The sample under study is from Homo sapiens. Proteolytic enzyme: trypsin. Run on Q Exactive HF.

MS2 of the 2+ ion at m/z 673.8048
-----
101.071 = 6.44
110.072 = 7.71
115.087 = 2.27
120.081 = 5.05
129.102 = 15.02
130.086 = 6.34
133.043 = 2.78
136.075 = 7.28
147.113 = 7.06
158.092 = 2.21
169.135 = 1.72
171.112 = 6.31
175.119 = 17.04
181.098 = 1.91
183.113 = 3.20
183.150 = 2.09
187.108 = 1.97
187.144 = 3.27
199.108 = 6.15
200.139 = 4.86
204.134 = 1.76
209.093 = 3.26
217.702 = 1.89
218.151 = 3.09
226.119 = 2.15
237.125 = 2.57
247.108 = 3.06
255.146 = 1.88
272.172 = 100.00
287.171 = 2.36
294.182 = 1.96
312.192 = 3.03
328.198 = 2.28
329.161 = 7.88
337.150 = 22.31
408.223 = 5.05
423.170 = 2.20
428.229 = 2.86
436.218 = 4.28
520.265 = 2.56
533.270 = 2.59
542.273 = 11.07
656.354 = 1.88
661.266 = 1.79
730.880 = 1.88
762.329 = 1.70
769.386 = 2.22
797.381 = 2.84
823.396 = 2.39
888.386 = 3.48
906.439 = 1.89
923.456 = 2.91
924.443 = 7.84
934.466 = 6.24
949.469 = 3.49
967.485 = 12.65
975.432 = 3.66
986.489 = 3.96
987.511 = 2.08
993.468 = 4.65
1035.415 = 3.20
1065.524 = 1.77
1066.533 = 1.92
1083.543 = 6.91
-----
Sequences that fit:
1) TPLGDTTHTC(+47.98)PR (confidence 90%)
Mods: trioxidation on C10
Error: +1.3 ppm
Share of listed intensity explained: 44%
Bond coverage: 7 of 11
Source protein: Immunoglobulin heavy constant gamma 3 (IGHG3, P01860)
Species: Homo sapiens
Measured neutral mass: 1345.595 Da
What each peak is:
-----
101.071 = 6.44 = ?
110.072 = 7.71 = H immonium
115.087 = 2.27 = ?
120.081 = 5.05 = ?
129.102 = 15.02 = ?
130.086 = 6.34 = ?
133.043 = 2.78 = ?
136.075 = 7.28 = ?
147.113 = 7.06 = ?
158.092 = 2.21 = y1-NH3
169.135 = 1.72 = ?
171.112 = 6.31 = a2
175.119 = 17.04 = y1
181.098 = 1.91 = b2-H2O
183.113 = 3.20 = ?
183.150 = 2.09 = ?
187.108 = 1.97 = ?
187.144 = 3.27 = ?
199.108 = 6.15 = b2
200.139 = 4.86 = ?
204.134 = 1.76 = ?
209.093 = 3.26 = ?
217.702 = 1.89 = ?
218.151 = 3.09 = ?
226.119 = 2.15 = ?
237.125 = 2.57 = ?
247.108 = 3.06 = ?
255.146 = 1.88 = y2-NH3
272.172 = 100.00 = y2
287.171 = 2.36 = ?
294.182 = 1.96 = b3-H2O
312.192 = 3.03 = b3
328.198 = 2.28 = ?
329.161 = 7.88 = ?
337.150 = 22.31 = ?
408.223 = 5.05 = ?
423.170 = 2.20 = y3
428.229 = 2.86 = ?
436.218 = 4.28 = ?
520.265 = 2.56 = ?
533.270 = 2.59 = ?
542.273 = 11.07 = ?
656.354 = 1.88 = ?
661.266 = 1.79 = y5
730.880 = 1.88 = ?
762.329 = 1.70 = ?
769.386 = 2.22 = ?
797.381 = 2.84 = ?
823.396 = 2.39 = b8
888.386 = 3.48 = ?
906.439 = 1.89 = b9-H2O
923.456 = 2.91 = ?
924.443 = 7.84 = b9
934.466 = 6.24 = ?
949.469 = 3.49 = ?
967.485 = 12.65 = ?
975.432 = 3.66 = ?
986.489 = 3.96 = ?
987.511 = 2.08 = ?
993.468 = 4.65 = ?
1035.415 = 3.20 = y9
1065.524 = 1.77 = ?
1066.533 = 1.92 = ?
1083.543 = 6.91 = ?
-----